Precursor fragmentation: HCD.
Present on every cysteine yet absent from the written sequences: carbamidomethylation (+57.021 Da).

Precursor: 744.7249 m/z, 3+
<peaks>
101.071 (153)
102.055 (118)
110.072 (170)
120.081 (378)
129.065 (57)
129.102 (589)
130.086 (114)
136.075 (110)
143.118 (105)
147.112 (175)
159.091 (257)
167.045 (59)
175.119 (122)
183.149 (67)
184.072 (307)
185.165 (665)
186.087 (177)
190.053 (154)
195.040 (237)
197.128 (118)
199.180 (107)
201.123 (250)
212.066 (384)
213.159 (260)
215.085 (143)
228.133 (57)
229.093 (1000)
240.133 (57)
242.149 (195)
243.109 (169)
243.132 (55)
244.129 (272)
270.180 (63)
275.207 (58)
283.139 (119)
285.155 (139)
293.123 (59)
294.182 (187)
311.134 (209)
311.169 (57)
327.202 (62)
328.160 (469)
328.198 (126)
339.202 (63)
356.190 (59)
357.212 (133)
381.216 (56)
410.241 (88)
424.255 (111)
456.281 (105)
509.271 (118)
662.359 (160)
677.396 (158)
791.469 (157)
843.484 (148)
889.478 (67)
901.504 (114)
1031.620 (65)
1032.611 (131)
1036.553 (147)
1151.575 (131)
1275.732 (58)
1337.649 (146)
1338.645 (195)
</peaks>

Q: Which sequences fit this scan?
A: NNVIGQGLVWDFVQSNWKK
Match confidence: very strong
Other candidates: none

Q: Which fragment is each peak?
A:
b2 229.09
y1-H2O 129.10
b3 328.16
b2-NH3 212.07
imm(F) 120.08
imm(W) 159.09
b3-NH3 311.13
y10 iso1 1338.65
y1 147.11
internal GQG 243.11
y5 662.36
imm(Q) 101.07
y8 1036.55
y10 1337.65
y9 1151.58
y1-NH3 130.09
y7 889.48
internal VIG 270.18
internal NVI 327.20
internal IGQG 356.19
y2 275.21